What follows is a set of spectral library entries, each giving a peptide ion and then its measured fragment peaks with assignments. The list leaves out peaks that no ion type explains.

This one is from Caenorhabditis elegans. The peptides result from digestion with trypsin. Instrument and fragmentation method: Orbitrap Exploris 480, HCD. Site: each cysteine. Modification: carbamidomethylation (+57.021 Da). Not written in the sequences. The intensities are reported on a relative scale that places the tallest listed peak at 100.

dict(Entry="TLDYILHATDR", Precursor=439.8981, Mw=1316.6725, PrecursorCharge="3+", mz_values=np.array([136.075, 175.119, 187.143, 215.137, 251.102, 279.097, 300.147, 356.689, 392.179, 413.230, 462.230, 494.763, 552.277, 599.286, 712.372, 825.456]), intensity_values=np.array([15, 23, 100, 9, 21, 28, 14, 13, 16, 8, 19, 18, 23, 37, 40, 9]), ann=["imm Y", "y1", "a2", "b2", "internal DY-CO", "internal DY", "y5^2+", "y6^2+", "internal LDY", "y7^2+", "y4", "y8^2+", "y9^2+", "y5", "y6", "y7"])
Estimated confidence: almost certain

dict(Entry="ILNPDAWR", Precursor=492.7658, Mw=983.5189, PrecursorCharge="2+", mz_values=np.array([158.092, 159.092, 175.118, 199.179, 227.174, 228.133, 322.659, 324.192, 341.216, 344.170, 361.197, 379.679, 432.233, 547.260, 627.280, 644.311, 741.333, 758.354, 871.437]), intensity_values=np.array([2, 3, 14, 80, 46, 9, 22, 3, 7, 3, 4, 3, 35, 8, 9, 100, 9, 89, 23]), ann=["y1-NH3", "imm W", "y1", "a2", "b2", "internal LN", "y5^2+", "b3-NH3", "b3", "y2-NH3", "y2", "y6^2+", "y3", "y4", "y5-NH3", "y5", "y6-NH3", "y6", "y7"])
Estimated confidence: almost certain

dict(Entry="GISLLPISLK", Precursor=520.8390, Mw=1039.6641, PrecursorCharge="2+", mz_values=np.array([129.101, 143.117, 147.112, 171.112, 173.128, 201.123, 211.145, 240.133, 258.144, 280.163, 298.174, 314.207, 347.228, 353.218, 371.229, 411.257, 511.834, 557.362, 670.448, 783.528, 870.561]), intensity_values=np.array([3, 100, 8, 26, 12, 15, 4, 9, 14, 4, 5, 5, 11, 10, 6, 7, 5, 61, 30, 10, 57]), ann=["y1-H2O", "a2", "y1", "b2", "internal IS-CO", "internal IS", "internal LP", "b3-H2O", "b3", "internal PIS-H2O", "internal PIS", "internal ISL", "y3", "b4-H2O", "b4", "internal SLLP", "p-H2O^2+", "y5", "y6", "y7", "y8"])
Estimated confidence: almost certain